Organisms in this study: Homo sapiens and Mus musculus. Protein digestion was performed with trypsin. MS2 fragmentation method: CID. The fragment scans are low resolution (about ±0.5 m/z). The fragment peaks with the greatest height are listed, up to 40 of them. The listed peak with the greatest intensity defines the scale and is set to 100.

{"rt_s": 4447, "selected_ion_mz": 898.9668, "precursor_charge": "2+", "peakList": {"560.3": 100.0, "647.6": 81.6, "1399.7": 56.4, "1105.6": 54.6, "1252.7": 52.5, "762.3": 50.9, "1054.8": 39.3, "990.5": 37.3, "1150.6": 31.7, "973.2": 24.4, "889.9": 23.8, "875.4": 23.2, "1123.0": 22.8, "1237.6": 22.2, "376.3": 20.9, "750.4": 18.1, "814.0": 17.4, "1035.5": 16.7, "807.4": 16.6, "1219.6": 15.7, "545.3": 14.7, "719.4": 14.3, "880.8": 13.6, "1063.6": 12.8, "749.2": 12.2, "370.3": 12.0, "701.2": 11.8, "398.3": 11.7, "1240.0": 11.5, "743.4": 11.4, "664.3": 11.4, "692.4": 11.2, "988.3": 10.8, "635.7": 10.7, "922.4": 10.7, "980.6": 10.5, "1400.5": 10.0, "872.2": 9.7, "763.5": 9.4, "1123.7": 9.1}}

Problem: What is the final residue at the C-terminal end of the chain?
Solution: Lysine [K].

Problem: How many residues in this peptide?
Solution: Residue count: 15.

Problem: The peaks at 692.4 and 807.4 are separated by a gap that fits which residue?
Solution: Observed difference: 115.0. Matching residue: aspartate (D). Residue mass: 115.0.

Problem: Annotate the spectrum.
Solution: [(370.3, "a5"), (376.3, "y1"), (398.3, "b5"), (545.3, "b6"), (560.3, "y3"), (647.6, "y4"), (692.4, "b7"), (762.3, "y5"), (763.5, "y5 iso1"), (807.4, "b8"), (814.0, "y13 2+"), (889.9, "p-H2O 2+"), (922.4, "b9"), (990.5, "y7"), (1035.5, "b10"), (1105.6, "y8"), (1150.6, "b11"), (1219.6, "b12-H2O"), (1237.6, "b12"), (1252.7, "y9"), (1399.7, "y10")]

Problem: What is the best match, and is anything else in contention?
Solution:
* GIGGIFFDDLDSPSK(tmt) 99%

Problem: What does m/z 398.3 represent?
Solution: Identity of m/z 398.3: b5 - the first 5 residues (GIGGI), charge 1+.

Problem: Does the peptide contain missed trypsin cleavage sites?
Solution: No.